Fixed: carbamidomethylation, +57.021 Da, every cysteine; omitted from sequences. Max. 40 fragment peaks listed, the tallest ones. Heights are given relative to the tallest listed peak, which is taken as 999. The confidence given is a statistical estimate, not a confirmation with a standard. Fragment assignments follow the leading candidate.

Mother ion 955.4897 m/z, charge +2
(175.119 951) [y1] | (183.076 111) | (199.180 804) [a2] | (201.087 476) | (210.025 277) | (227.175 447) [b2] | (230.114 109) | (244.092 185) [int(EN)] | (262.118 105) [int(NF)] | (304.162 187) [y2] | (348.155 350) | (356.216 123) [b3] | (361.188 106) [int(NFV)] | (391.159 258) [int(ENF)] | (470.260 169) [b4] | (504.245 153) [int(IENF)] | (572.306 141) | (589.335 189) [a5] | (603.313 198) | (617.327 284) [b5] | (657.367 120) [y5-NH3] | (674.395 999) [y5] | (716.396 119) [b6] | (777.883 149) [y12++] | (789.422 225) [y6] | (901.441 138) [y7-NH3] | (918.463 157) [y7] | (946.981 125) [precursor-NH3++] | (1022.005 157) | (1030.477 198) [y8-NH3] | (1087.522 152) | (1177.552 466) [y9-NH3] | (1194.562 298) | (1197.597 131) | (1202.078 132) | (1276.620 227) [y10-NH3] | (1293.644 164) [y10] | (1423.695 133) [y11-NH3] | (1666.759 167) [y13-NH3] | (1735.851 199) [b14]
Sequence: IIENFVFEEDTLRER
Assignment confidence: 99%
PTMs: none
Molecular formula: C85H132N22O28
Matched intensity: 75%
Backbone bonds with an ion: 10 of 14
Measured neutral mass: 1908.965 Da

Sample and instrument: Species listed for the study: Leishmania tarentolae and Trypanosoma cruzi cruzi. Protease: trypsin. Instrument: Q Exactive; fragmentation: HCD.